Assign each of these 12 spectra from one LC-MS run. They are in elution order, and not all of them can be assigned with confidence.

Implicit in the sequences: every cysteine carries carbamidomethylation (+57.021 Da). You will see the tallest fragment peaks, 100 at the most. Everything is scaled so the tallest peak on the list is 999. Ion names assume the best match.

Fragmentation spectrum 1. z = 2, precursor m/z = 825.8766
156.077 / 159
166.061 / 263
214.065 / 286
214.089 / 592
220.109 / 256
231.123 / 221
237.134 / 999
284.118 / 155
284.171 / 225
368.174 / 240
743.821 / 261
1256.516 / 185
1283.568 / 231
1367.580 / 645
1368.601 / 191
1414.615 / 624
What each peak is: {"284.171": "y2", "1283.568": "y10", "1414.615": "y11", "237.134": "b2", "368.174": "b3", "1367.580": "b11", "743.821": "b12-H2O 2+"}
Proposed peptides:
  VHMYFHSGEEKHK with a sodium ion in place of a proton (+21.982 Da) (unlocalised) - 40%

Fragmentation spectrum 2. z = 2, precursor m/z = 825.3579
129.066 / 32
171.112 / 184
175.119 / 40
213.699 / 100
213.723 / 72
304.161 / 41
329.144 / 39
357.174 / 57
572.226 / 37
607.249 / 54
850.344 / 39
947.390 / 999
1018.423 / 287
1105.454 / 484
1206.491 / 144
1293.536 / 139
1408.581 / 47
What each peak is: {"175.119": "y1", "304.161": "y2", "607.249": "y4", "947.390": "y7", "1018.423": "y8", "1105.454": "y9", "1206.491": "y10", "1293.536": "y11", "171.112": "b2", "357.174": "b4", "129.066": "internal GA"}
Proposed peptides:
  IGADSTSAPNECE(+14.02)ER - 75%
  IGADSTSAPNECEE(+14.02)R - 10%
Same sequence; the site is what is uncertain.

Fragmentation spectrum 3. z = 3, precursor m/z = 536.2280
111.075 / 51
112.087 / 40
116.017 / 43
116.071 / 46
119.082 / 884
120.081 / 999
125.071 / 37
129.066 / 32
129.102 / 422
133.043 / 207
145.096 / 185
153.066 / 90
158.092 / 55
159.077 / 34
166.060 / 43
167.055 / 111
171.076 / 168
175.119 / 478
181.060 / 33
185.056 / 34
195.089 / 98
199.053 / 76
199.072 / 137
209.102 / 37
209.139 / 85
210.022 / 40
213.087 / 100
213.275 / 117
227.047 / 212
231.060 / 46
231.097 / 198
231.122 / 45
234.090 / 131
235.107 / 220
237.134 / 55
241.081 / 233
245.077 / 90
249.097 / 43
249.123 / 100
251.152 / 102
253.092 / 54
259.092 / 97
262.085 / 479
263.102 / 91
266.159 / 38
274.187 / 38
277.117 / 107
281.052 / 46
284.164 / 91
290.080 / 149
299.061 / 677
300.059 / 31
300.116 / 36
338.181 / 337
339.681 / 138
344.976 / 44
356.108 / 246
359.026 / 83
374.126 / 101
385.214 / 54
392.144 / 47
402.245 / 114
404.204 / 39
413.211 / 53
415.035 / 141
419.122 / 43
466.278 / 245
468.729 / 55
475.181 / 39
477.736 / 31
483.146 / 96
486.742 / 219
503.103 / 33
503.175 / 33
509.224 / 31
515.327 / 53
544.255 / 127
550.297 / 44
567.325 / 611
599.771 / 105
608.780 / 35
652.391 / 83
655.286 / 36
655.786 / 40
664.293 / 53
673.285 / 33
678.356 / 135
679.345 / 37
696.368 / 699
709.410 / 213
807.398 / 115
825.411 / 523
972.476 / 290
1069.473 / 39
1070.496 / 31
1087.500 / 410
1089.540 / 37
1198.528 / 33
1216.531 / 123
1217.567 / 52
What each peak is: {"175.119": "y1", "338.181": "y2", "466.278": "y3", "567.325": "y4", "284.164": "y4 2+", "696.368": "y5", "825.411": "y6", "413.211": "y6 2+", "972.476": "y7", "486.742": "y7 2+", "1087.500": "y8", "544.255": "y8 2+", "1216.531": "y9", "608.780": "y9 2+", "262.085": "b2", "158.092": "y1-NH3", "550.297": "y4-NH3", "678.356": "y5-H2O", "679.345": "y5-NH3", "339.681": "y5-H2O 2+", "807.398": "y6-H2O", "404.204": "y6-H2O 2+", "477.736": "y7-H2O 2+", "1198.528": "y9-H2O", "599.771": "y9-H2O 2+", "664.293": "y10-H2O 2+", "234.090": "a2", "213.087": "internal ET-H2O", "231.097": "internal ET", "235.107": "internal DF-CO", "241.081": "internal EE-H2O", "245.077": "internal ED", "249.123": "internal FE-CO", "259.092": "internal EE", "263.102": "internal DF", "277.117": "internal FE", "290.080": "internal CE", "392.144": "internal EDF", "419.122": "internal CEE", "112.087": "imm. R-NH3", "120.081": "imm. F", "133.043": "imm. C(cam)"}
Proposed peptides:
  TCEEDFEETKYR - 99%
Modified residues: only the fixed ones
Precursor mass error: +0.3 ppm
Explained intensity: 59%
Cleavages seen: 10 of 11
Taxon: Dreissena polymorpha

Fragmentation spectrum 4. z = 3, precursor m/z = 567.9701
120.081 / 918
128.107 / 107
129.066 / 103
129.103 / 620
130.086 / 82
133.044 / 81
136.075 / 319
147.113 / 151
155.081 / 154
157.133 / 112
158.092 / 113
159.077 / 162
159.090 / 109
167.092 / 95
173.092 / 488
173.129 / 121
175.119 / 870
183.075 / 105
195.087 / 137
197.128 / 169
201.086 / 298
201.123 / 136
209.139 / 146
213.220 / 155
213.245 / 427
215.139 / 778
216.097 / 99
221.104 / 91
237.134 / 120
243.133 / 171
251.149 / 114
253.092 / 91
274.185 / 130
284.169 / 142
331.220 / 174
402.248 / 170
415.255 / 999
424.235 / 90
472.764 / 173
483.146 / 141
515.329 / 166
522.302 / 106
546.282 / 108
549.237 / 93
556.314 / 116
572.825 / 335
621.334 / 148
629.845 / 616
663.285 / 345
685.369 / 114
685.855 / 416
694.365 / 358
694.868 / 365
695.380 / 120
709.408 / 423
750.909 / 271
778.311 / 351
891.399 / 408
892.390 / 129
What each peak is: {"175.119": "y1", "331.220": "y2", "415.255": "y6 2+", "472.764": "y7 2+", "522.302": "y8 2+", "572.825": "y9 2+", "629.845": "y10 2+", "694.365": "y11 2+", "750.909": "y12 2+", "201.086": "b2", "158.092": "y1-NH3", "556.314": "y4-NH3", "685.369": "y11-H2O 2+", "183.075": "b2-H2O", "173.092": "a2", "694.868": "y11 2+ iso1"}
Proposed peptides:
  EALENTVDKQIERR via the M+1 peak - 99%
Modified residues: none
Explained intensity: 38%
Cleavages seen: 9 of 13
Taxon: Dreissena polymorpha

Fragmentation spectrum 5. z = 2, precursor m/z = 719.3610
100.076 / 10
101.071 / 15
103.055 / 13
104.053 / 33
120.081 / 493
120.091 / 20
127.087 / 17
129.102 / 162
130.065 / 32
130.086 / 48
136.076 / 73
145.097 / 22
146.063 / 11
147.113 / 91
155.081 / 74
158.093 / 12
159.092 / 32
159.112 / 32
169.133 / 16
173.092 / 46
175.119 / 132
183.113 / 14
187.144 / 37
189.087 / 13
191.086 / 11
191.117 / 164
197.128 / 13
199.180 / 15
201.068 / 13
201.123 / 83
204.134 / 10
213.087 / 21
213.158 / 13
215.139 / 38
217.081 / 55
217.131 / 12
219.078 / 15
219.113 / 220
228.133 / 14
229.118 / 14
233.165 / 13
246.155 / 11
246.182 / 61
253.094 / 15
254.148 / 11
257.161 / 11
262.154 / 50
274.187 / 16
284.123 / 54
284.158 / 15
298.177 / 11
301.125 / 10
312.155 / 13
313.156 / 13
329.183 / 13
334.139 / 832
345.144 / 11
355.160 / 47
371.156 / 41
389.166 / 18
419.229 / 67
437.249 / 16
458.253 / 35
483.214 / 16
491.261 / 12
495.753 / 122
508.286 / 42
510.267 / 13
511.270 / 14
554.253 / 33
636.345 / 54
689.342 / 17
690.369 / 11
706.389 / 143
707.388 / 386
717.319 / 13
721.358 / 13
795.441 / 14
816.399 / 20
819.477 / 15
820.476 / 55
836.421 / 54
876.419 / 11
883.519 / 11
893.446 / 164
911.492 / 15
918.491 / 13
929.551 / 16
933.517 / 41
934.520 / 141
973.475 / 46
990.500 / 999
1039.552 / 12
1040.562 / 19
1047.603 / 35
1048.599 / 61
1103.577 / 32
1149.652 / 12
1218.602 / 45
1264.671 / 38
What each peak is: {"175.119": "y1", "274.187": "y2", "437.249": "y3", "508.286": "y4", "636.345": "y5", "707.388": "y6", "836.421": "y7", "893.446": "y8", "990.500": "y9", "495.753": "y9 2+", "1103.577": "y10", "1218.602": "y11", "219.113": "b2", "334.139": "b3", "158.093": "y1-NH3", "257.161": "y2-NH3", "491.261": "y4-NH3", "876.419": "y8-NH3", "973.475": "y9-NH3", "191.117": "a2", "127.087": "internal PG-CO", "155.081": "internal PG", "201.123": "internal DL-CO", "229.118": "internal DL", "284.123": "internal PGE", "355.160": "internal PGEA", "554.253": "internal PGEAQA", "101.071": "imm. Q", "120.081": "imm. F", "136.076": "imm. Y"}
Proposed peptides:
  FADLPGEAQAYVR via the M+1 peak - 99%
Modified residues: none
Explained intensity: 68%
Cleavages seen: 11 of 12

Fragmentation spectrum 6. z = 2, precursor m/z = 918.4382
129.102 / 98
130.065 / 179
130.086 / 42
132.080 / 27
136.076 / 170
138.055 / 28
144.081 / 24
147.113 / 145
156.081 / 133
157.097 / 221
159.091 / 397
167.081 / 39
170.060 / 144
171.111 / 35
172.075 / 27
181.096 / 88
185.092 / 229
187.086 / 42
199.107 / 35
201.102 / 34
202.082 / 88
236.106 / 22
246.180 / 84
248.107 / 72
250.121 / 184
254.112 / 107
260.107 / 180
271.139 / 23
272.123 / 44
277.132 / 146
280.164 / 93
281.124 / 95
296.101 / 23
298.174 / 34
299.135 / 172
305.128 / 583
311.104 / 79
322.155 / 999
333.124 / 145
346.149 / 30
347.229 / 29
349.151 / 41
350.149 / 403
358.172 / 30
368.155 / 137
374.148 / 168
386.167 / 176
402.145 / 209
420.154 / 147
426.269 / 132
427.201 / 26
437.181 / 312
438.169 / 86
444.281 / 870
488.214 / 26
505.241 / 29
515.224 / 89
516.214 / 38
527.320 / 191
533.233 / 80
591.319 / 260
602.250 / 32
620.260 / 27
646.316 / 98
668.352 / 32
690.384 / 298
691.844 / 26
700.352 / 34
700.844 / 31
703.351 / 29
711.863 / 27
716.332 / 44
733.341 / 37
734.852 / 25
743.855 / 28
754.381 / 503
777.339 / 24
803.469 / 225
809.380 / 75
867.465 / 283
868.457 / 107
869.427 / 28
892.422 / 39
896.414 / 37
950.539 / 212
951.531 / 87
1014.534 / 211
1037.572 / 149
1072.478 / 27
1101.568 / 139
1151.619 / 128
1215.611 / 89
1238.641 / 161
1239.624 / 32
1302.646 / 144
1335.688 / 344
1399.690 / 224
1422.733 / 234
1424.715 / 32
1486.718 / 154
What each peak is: {"147.113": "y1", "246.180": "y2", "347.229": "y3", "444.281": "y4", "591.319": "y5", "754.381": "y6", "867.465": "y7", "1014.534": "y8", "1101.568": "y9", "1215.611": "y10", "1302.646": "y11", "1399.690": "y12", "700.352": "y12 2+", "1486.718": "y13", "350.149": "b2", "437.181": "b3", "129.102": "y1-H2O", "130.086": "y1-NH3", "426.269": "y4-H2O", "527.320": "y5-CH4SO", "690.384": "y6-CH4SO", "803.469": "y7-CH4SO", "950.539": "y8-CH4SO", "1037.572": "y9-CH4SO", "1238.641": "y11-CH4SO", "1335.688": "y12-CH4SO", "668.352": "y12-CH4SO 2+", "691.844": "y12-NH3 2+", "1422.733": "y13-CH4SO", "734.852": "y13-H2O 2+", "322.155": "a2", "157.097": "internal SP-CO", "167.081": "internal SP-H2O", "171.111": "internal PT-CO", "181.096": "internal PT-H2O", "185.092": "internal SP", "199.107": "internal PT", "202.082": "internal SN", "254.112": "internal SPS-H2O", "272.123": "internal SPS", "280.164": "internal PTV-H2O", "281.124": "internal PSN-H2O", "298.174": "internal PTV", "299.135": "internal PSN", "311.104": "internal YM(+15.99)", "349.151": "internal NSF", "386.167": "internal SPSN", "533.233": "internal PSNSF", "646.316": "internal PSNSFI", "136.076": "imm. Y", "159.091": "imm. W"}
Proposed peptides:
  WYSPSNSFIYM(+15.99)PTVK - 75%

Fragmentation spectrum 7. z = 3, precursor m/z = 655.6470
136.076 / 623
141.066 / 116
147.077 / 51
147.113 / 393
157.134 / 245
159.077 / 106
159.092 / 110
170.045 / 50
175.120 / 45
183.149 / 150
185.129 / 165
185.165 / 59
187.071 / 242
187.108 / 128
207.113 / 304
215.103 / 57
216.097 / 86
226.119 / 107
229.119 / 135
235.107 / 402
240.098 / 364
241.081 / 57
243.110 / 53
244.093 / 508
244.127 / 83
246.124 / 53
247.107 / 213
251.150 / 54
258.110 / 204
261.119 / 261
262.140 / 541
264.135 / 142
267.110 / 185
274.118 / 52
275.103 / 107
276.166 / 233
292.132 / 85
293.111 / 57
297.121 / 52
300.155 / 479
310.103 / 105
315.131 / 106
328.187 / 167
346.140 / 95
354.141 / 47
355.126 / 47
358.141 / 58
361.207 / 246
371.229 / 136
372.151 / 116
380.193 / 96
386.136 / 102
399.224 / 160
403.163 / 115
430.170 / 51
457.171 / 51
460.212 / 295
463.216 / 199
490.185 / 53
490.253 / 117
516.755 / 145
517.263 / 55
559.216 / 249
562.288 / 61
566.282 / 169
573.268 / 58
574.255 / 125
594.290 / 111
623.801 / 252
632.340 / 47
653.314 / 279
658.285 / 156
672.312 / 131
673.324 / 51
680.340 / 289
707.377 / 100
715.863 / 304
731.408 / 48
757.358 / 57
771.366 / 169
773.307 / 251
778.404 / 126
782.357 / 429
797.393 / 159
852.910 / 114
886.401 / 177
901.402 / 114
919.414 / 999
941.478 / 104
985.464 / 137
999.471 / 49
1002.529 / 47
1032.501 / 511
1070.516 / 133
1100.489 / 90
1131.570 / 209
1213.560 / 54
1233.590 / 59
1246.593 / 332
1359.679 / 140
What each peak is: {"147.113": "y1", "262.140": "y2", "361.207": "y3", "490.253": "y4", "653.314": "y5", "782.357": "y6", "919.414": "y7", "460.212": "y7 2+", "1032.501": "y8", "516.755": "y8 2+", "1131.570": "y9", "566.282": "y9 2+", "1246.593": "y10", "623.801": "y10 2+", "1359.679": "y11", "680.340": "y11 2+", "715.863": "y12 2+", "797.393": "y13 2+", "244.093": "b3", "372.151": "b4", "244.127": "y2-H2O", "901.402": "y7-H2O", "852.910": "y14-NH3 2+", "354.141": "b4-H2O", "355.126": "b4-NH3", "216.097": "a3", "157.134": "internal AL-CO", "159.077": "internal GE-CO", "185.129": "internal AL", "187.071": "internal GE", "187.108": "internal DV-CO", "207.113": "internal YA-CO", "215.103": "internal DV", "229.119": "internal LD", "235.107": "internal YA", "240.098": "internal EQ-H2O", "251.150": "internal IH", "258.110": "internal EQ", "264.135": "internal QY-CO", "267.110": "internal HE", "275.103": "internal EY-H2O", "292.132": "internal QY", "293.111": "internal EY", "297.121": "internal GEQ-H2O", "300.155": "internal ALD", "315.131": "internal GEQ", "328.187": "internal LDV", "380.193": "internal IHE", "399.224": "internal ALDV", "430.170": "internal HEY", "463.216": "internal YALD", "559.216": "internal HEYE", "136.076": "imm. Y"}
Proposed peptides:
  GGEQYALDVIHEYEVDK - 75%

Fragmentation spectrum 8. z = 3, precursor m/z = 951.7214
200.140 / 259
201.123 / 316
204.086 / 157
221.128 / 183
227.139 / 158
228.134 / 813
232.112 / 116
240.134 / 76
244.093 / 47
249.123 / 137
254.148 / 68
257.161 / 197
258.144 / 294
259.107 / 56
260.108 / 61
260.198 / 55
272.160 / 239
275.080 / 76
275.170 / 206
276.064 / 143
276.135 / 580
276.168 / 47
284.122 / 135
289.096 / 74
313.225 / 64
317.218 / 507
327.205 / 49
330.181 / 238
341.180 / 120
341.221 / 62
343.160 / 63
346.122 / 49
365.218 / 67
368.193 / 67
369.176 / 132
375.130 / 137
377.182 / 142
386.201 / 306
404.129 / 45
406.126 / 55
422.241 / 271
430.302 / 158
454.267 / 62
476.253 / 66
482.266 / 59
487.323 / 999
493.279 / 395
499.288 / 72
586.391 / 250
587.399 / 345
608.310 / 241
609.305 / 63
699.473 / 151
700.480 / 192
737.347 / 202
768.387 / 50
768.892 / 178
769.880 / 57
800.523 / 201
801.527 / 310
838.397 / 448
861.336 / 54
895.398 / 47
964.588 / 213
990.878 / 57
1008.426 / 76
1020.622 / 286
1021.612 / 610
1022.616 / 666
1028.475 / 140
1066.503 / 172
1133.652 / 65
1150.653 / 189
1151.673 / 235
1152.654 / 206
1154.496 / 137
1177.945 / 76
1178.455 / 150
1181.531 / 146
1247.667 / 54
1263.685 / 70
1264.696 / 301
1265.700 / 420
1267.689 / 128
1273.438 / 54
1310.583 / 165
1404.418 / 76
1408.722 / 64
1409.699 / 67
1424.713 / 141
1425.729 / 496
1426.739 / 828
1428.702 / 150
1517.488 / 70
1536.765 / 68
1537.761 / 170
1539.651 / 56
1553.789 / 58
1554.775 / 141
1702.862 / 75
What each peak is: {"275.170": "y2", "422.241": "y3", "493.279": "y4", "608.310": "y5", "737.347": "y6", "369.176": "y6 2+", "838.397": "y7", "1066.503": "y9", "1181.531": "y10", "1310.583": "y11", "1539.651": "y13", "1177.945": "y19 2+", "861.336": "y21 3+", "272.160": "b3", "386.201": "b4", "499.288": "b5", "895.398": "b8", "1154.496": "b10", "257.161": "y2-H2O", "258.144": "y2-NH3", "476.253": "y4-NH3", "254.148": "b3-H2O", "368.193": "b4-H2O", "482.266": "b5-NH3", "1008.426": "b9-H2O", "341.221": "internal LNI", "346.122": "internal TED", "1178.455": "y19 2+ iso1"}
Proposed peptides:
  SALNIDCVMQCNDEDDLTEDAFQK plus a sodium ion in place of a proton (+21.982 Da), site not determined - 90%
Taxon: Dreissena polymorpha

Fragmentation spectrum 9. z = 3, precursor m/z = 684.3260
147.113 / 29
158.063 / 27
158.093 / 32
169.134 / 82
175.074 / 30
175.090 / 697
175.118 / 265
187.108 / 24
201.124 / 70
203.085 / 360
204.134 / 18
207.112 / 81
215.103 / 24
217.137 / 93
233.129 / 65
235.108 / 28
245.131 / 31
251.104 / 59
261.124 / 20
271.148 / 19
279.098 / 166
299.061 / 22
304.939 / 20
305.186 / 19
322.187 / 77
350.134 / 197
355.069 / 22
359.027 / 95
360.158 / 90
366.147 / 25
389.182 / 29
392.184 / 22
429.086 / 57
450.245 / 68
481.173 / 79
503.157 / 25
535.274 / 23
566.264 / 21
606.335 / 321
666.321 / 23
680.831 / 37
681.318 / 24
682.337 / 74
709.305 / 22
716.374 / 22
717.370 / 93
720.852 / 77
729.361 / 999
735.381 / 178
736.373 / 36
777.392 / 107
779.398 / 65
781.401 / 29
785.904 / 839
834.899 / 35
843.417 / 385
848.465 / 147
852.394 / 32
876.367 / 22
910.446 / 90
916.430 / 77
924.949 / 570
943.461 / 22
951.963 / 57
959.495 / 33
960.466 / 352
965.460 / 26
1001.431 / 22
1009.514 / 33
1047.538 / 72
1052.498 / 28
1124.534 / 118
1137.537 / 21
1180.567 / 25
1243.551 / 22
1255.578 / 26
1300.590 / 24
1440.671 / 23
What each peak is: no assignments
Proposed peptides: none found

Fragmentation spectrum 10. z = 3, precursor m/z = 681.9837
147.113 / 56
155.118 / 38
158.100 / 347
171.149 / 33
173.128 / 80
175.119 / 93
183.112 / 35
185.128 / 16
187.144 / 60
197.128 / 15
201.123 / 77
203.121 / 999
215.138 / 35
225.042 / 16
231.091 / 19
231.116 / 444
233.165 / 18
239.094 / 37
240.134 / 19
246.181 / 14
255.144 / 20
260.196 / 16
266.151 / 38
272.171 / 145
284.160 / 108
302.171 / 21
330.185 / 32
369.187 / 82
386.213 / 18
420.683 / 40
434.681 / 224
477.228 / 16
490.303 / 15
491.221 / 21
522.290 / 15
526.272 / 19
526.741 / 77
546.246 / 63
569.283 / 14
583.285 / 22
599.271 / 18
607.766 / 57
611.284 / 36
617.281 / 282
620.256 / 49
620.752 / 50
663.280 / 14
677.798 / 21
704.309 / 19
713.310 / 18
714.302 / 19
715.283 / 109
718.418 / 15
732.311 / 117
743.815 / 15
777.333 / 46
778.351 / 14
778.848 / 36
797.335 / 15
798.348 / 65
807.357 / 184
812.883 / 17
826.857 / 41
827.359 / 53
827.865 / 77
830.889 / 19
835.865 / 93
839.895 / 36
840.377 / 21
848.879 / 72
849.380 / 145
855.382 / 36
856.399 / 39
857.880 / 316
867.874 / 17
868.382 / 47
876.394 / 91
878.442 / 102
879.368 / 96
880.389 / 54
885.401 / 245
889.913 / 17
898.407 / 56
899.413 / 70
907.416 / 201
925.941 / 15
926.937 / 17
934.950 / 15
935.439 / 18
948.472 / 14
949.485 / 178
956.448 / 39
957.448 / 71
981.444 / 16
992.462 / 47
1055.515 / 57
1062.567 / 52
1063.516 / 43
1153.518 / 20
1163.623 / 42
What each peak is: {"175.119": "y1", "272.171": "y2", "386.213": "y3", "546.246": "y4", "617.281": "y5", "732.311": "y6", "992.462": "y8", "778.848": "y14 2+", "807.357": "y15 2+", "857.880": "y16 2+", "907.416": "y17 2+", "231.116": "b2", "330.185": "b3", "981.444": "b10", "255.144": "y2-NH3", "369.187": "y3-NH3", "714.302": "y6-H2O", "715.283": "y6-NH3", "663.280": "y11-H2O 2+", "798.348": "y15-H2O 2+", "848.879": "y16-H2O 2+", "898.407": "y17-H2O 2+", "203.121": "a2", "173.128": "internal VT-CO", "183.112": "internal VT-H2O", "185.128": "internal IA", "201.123": "internal VT", "849.380": "y16-H2O 2+ iso1"}
Proposed peptides:
  MVVTGAAAEIALFDACNPR with a calcium ion in place of two protons (+37.947 Da) (unlocalised) - 90%
Taxon: Dreissena polymorpha

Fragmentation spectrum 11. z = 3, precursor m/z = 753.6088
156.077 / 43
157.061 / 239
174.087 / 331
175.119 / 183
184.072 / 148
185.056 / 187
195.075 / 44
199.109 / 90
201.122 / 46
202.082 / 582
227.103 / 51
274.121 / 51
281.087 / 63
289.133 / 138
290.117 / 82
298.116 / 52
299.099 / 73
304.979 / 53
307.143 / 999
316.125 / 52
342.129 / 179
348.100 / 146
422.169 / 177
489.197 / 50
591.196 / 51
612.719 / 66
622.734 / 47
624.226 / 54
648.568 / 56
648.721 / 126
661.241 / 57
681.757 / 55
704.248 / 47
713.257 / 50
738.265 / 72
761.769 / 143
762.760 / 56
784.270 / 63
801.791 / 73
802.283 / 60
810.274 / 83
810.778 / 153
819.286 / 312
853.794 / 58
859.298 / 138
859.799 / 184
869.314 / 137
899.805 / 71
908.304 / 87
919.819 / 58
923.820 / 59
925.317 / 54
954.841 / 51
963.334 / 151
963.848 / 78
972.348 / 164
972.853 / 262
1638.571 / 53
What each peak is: {"307.143": "y2", "422.169": "y3", "624.226": "y5", "738.265": "y6", "869.314": "y7", "859.298": "y13 2+", "923.820": "y14 2+", "972.348": "y15 2+", "648.568": "y15 3+", "202.082": "b2", "316.125": "b3", "289.133": "y2-H2O", "290.117": "y2-NH3", "963.334": "y15-H2O 2+", "963.848": "y15-NH3 2+", "184.072": "b2-H2O", "185.056": "b2-NH3", "298.116": "b3-H2O", "299.099": "b3-NH3", "174.087": "a2", "199.109": "internal PE-CO", "227.103": "internal PE", "274.121": "internal LC", "859.799": "y13 2+ iso1", "972.853": "y15 2+ iso1"}
Proposed peptides:
  NSNPEDFLCQFMNSDDCK with a calcium ion in place of two protons (+37.947 Da) (unlocalised) - 90%
Taxon: Dreissena polymorpha

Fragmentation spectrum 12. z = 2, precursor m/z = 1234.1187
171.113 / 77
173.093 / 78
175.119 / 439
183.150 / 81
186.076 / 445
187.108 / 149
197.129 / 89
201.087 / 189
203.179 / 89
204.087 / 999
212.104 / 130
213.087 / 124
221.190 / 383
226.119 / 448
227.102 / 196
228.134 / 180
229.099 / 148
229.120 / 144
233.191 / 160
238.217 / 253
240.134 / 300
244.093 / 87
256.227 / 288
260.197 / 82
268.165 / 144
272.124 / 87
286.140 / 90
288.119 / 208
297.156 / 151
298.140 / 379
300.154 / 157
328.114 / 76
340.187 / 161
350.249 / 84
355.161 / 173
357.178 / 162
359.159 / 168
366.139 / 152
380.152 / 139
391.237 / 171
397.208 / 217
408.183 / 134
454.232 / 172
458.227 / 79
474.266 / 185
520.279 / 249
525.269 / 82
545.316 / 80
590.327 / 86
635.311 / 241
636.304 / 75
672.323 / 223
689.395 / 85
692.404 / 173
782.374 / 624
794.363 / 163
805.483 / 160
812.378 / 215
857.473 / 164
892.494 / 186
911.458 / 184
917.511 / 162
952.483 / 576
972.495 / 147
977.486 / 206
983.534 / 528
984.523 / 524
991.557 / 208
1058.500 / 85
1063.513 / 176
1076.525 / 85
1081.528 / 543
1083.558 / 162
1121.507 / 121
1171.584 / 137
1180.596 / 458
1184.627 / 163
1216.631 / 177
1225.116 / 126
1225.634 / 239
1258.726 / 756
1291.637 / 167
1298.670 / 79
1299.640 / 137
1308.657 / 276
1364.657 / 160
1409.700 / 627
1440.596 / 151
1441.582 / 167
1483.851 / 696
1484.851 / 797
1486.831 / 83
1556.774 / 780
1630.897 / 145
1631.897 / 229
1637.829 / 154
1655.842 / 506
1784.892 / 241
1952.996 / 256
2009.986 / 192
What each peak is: {"260.197": "y2", "391.237": "y3", "520.279": "y4", "635.311": "y5", "782.374": "y6", "952.483": "y8", "1081.528": "y9", "1180.596": "y10", "1308.657": "y11", "1409.700": "y12", "1556.774": "y13", "1655.842": "y14", "1784.892": "y15", "1952.996": "y17", "2009.986": "y18", "187.108": "b2", "458.227": "b5", "812.378": "b9", "911.458": "b10", "1063.513": "y9-H2O", "1291.637": "y11-NH3", "1637.829": "y14-H2O", "240.134": "b3-H2O", "794.363": "b9-H2O", "1225.116": "parent-H2O 2+", "226.119": "internal AGP", "272.124": "internal AEA", "286.140": "internal VEG", "288.119": "internal SAE", "297.156": "internal AGPA", "298.140": "internal PAE", "300.154": "internal AEV", "355.161": "internal EAGP", "357.178": "internal QVE", "359.159": "internal SAEA", "397.208": "internal PAEV"}
Proposed peptides:
  VSAEAGPAEVFTQVEGIFDEMLK - 90%
Modified residues: none
Precursor mass error: +9.7 ppm
Explained intensity: 42%
Cleavages seen: 16 of 22
Taxon: Dreissena polymorpha

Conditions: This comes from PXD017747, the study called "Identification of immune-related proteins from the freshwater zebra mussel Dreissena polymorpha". The sample analysed here came from Dreissena polymorpha. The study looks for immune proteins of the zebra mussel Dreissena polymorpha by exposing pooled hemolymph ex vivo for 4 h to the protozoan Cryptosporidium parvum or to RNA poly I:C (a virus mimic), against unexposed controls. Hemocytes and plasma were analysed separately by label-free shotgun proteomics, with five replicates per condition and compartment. Proteins were digested with trypsin. Measured on Q Exactive HF.